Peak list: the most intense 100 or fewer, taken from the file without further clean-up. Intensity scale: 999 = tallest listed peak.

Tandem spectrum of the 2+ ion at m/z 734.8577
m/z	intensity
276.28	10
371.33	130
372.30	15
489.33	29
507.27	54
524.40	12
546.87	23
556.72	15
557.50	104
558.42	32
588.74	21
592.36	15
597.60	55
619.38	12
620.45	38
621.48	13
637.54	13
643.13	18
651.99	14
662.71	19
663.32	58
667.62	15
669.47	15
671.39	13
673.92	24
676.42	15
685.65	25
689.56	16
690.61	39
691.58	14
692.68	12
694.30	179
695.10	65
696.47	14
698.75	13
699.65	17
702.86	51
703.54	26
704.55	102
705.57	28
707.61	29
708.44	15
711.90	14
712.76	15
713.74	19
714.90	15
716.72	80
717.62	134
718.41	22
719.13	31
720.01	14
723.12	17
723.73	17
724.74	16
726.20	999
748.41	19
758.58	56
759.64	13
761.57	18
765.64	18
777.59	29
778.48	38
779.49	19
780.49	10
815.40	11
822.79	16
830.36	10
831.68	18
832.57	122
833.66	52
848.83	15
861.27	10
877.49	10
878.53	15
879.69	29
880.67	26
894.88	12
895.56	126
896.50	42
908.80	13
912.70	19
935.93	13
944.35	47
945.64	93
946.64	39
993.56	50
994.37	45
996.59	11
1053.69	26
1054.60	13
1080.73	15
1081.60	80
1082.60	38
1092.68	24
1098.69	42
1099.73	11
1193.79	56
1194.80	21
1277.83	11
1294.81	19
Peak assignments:
371.33: y3
557.50: y4
704.55: y5
832.57: y6
945.64: y7
1092.68: y8
546.87: y8^2
1193.79: y9
597.60: y9^2
1098.69: b8
507.27: b4-NH3
620.45: b5-NH3
895.56: b7-NH3
1081.60: b8-NH3
726.20: p-H2O^2
372.30: y3 iso1
558.42: y4 iso1
621.48: b5-NH3 iso1
705.57: y5 iso1
833.66: y6 iso1
896.50: b7-NH3 iso1
946.64: y7 iso1
1082.60: b8-NH3 iso1
1099.73: b8 iso1
1194.80: y9 iso1
Putative peptide: QFTM(+15.99)LQM(+15.99)WPVR, probability 0.99
Chemical formula: C66H101N17O17S2
Theoretical neutral mass: 1467.7003 Da
Explained intensity: 55%
Backbone bonds with an ion: 7 of 10
Observed mass: 1467.701 Da

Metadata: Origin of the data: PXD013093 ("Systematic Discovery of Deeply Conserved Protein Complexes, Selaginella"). The sample originates from Selaginella moellendorffii. The sample: run type: fraction series; material: green tissue; extract: native protein extract, size exclusion chromatography; fraction: SEC fraction 05. Digestion: trypsin. Instrument: Orbitrap Fusion Lumos. Low-resolution MS/MS; allow 0.5 m/z on fragment masses.